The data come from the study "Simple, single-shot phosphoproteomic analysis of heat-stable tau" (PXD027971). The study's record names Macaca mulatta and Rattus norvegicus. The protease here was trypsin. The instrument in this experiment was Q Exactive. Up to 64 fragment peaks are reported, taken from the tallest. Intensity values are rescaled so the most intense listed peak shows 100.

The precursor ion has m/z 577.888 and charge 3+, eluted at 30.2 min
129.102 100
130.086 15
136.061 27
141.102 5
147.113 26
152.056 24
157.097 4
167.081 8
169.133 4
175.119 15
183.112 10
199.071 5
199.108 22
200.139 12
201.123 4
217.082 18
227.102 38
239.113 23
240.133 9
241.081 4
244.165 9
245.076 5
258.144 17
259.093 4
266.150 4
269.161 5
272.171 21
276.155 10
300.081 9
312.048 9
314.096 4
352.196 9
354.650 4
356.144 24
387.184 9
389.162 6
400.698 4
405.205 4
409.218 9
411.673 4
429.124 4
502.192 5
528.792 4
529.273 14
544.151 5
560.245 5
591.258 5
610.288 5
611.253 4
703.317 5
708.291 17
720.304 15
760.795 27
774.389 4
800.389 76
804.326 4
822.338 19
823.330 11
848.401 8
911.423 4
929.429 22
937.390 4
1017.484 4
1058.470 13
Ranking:
#1 LDS[Phospho]DEDEKEGEEEK [0.99]
Elemental formula: C65H103N16O37P
Cleavages seen: 7 of 13
Taxon: Macaca mulatta
Assigned peaks:
- 129.10: y1-H2O
- 130.09: y1-NH3
- 147.11: y1
- 201.12: a2
- 258.14: y2-H2O
- 276.16: y2
- 387.18: y3-H2O
- 405.21: y3
- 591.26: y5
- 611.25: y10++
- 720.30: y6
- 760.80: y13-H3PO4++
- 848.40: y7